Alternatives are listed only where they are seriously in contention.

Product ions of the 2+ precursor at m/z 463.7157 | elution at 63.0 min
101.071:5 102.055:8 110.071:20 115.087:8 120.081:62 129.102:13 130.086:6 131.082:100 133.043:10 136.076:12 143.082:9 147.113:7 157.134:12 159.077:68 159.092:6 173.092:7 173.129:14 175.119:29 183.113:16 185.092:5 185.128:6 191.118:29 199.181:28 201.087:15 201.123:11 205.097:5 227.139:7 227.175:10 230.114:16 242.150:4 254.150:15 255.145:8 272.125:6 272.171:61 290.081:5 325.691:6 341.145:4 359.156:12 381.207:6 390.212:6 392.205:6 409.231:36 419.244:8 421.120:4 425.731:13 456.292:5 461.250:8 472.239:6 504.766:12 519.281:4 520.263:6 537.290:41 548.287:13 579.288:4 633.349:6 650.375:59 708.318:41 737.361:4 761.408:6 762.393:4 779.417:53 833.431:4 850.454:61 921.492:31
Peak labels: y1 = 175.119, y3 = 419.244, y4 = 548.287, y5 = 708.318, a2 = 191.118, imm(E) = 102.055, imm(F) = 120.081, imm(C(cam)) = 133.043
Candidate: AFC(cam)EMLR (95%)
Modifications: carbamidomethylation on C3 | Intensity explained: 18% | Backbone bonds with an ion: 4 of 6 | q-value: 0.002 | Protein match: Hepatocyte growth factor-regulated tyrosine kinase substrate (A0A8R2HTY3) | Organism: Bombyx mori

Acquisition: Biological source: Bombyx mori. The sample: material: whole animal; time: egg, freshly laid (white); stage: egg. Proteolysis: trypsin. Fragmentation: HCD; instrument: Orbitrap Exploris 480.